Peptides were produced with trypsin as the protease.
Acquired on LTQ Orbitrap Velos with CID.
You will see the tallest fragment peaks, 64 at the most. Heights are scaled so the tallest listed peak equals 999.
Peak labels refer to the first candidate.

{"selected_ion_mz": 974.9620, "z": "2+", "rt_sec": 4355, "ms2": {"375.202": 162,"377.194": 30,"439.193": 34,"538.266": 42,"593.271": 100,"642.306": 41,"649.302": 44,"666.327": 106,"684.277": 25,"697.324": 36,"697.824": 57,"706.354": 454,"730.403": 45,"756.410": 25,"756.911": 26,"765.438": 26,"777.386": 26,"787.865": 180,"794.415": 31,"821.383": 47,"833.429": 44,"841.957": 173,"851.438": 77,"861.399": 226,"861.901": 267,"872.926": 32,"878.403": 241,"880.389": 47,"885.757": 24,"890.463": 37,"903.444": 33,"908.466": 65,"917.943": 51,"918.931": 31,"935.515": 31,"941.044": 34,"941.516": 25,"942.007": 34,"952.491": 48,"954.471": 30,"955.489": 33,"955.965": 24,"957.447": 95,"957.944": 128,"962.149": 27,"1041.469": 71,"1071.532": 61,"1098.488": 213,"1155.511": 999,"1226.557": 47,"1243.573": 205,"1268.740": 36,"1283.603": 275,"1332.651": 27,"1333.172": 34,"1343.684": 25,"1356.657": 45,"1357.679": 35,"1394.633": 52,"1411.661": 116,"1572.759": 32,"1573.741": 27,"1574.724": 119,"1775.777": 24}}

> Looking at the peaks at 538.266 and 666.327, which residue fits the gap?
A difference of 128.061 is observed; it matches glutamine (Q), residue mass 128.059.

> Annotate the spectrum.
m/z 377.194: y3
m/z 593.271: y5
m/z 706.354: y6
m/z 821.383: y7
m/z 878.403: y8
m/z 1041.469: y9
m/z 1098.488: y10
m/z 1155.511: y11
m/z 1283.603: y12
m/z 642.306: y12^2
m/z 1411.661: y13
m/z 1574.724: y14
m/z 787.865: y14^2
m/z 861.399: y15^2
m/z 917.943: y16^2
m/z 375.202: b3
m/z 538.266: b4
m/z 666.327: b5
m/z 794.415: b6
m/z 851.438: b7
m/z 908.466: b8
m/z 1071.532: b9
m/z 1243.573: b11
m/z 1356.657: b12
m/z 1394.633: y13-NH3
m/z 697.324: y13-H2O^2
m/z 697.824: y13-NH3^2
m/z 649.302: b5-NH3
m/z 777.386: b6-NH3
m/z 833.429: b7-H2O
m/z 1226.557: b11-NH3
m/z 861.901: y15^2 isotope

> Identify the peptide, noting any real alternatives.
1. NLFYQKGGYGDISEMAR (99%)